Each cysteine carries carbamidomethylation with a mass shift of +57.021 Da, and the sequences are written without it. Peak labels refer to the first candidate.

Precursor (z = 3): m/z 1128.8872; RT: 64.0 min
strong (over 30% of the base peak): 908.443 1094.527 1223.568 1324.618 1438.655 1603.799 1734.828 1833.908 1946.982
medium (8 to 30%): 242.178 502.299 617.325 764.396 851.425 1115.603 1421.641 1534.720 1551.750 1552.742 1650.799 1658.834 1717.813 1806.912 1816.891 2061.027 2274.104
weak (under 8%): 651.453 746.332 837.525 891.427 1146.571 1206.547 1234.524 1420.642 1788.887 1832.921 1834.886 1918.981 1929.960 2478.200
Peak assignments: 502.299 y4, 617.325 y5, 651.453 b6, 764.396 y6, 837.525 b8, 851.425 y7, 891.427 y15^2, 908.443 y8, 1094.527 y9, 1115.603 b10, 1206.547 y10-17, 1223.568 y10, 1324.618 y11, 1420.642 y12-18, 1421.641 y12-17, 1438.655 y12, 1534.720 y13-17, 1551.750 y13, 1552.742 y13 iso1, 1603.799 b15, 1650.799 y14, 1717.813 b16-17, 1734.828 b16, 1816.891 b17-17, 1833.908 b17, 1918.981 a18, 1929.960 b18-17, 1946.982 b18, 2061.027 b19, 2274.104 b21-17
Assignment: LKKPLAGEYDNSTGEMVINTEWGSFDNQLK, almost certain
Mods: none
Elemental formula: C149H230N38O50S
Matched intensity: 91%
Cleavages seen: 15 of 29
Species: Sordaria macrospora
Observed mass: 3383.640 Da
Order taken from the database: L1-A6, G7-E8, Y9-D10, N11-E15, N27-K30

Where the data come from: The origin of the sample is Sordaria macrospora. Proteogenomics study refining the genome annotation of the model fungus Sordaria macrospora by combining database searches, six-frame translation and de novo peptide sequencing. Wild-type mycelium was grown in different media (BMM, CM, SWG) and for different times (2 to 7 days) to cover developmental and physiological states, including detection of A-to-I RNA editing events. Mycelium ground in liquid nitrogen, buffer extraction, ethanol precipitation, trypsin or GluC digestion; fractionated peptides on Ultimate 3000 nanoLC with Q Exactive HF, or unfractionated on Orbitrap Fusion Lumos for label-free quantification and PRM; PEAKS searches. Conditions of this sample: strain: R19027 (wild type); genotype: wild type; genome: PRJNA391581; material: mycelium; time: 7 days; medium: BMM liquid medium; method: trypsin digestion, pH 8. Digest: trypsin.